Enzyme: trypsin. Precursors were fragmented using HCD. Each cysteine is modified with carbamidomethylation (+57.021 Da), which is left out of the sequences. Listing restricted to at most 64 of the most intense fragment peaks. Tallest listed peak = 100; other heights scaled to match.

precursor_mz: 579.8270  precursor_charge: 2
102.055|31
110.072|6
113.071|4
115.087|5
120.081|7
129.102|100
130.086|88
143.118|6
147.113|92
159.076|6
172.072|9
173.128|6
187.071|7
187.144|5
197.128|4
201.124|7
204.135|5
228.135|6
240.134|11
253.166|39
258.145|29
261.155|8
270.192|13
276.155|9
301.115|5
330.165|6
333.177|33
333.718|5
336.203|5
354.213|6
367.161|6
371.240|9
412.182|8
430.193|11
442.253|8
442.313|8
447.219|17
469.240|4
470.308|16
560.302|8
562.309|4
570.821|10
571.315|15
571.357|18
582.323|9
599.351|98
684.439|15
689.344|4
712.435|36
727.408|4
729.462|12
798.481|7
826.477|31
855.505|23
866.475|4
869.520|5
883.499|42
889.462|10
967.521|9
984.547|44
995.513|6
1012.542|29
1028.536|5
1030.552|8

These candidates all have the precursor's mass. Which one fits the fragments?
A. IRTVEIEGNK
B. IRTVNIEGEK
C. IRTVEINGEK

Option C: IRTVEINGEK. A count of matched b and y ions gives 12 for A, 12 for B and 16 for C.

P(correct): 0.99
Ions assigned: 147.113 (y1), 276.155 (y2), 333.177 (y3), 447.219 (y4), 560.302 (y5), 689.344 (y6), 889.462 (y8), 270.192 (b2), 371.240 (b3), 470.308 (b4), 599.351 (b5), 712.435 (b6), 826.477 (b7), 883.499 (b8), 442.253 (b8++), 1012.542 (b9), 129.102 (y1-H2O), 130.086 (y1-NH3), 258.145 (y2-H2O), 430.193 (y4-NH3), 1028.536 (y9-NH3), 253.166 (b2-NH3), 354.213 (b3-NH3), 582.323 (b5-NH3), 866.475 (b8-NH3), 995.513 (b9-NH3), 442.313 (a4), 571.357 (a5), 684.439 (a6), 798.481 (a7), 855.505 (a8), 984.547 (a9), 570.821 (precursor-H2O++), 571.315 (precursor-NH3++), 159.076 (int GE-CO), 172.072 (int NG), 173.128 (int TV-CO), 187.071 (int GE), 201.124 (int TV), 228.135 (int IN), 301.115 (int NGE), 330.165 (int TVE), 102.055 (E immonium)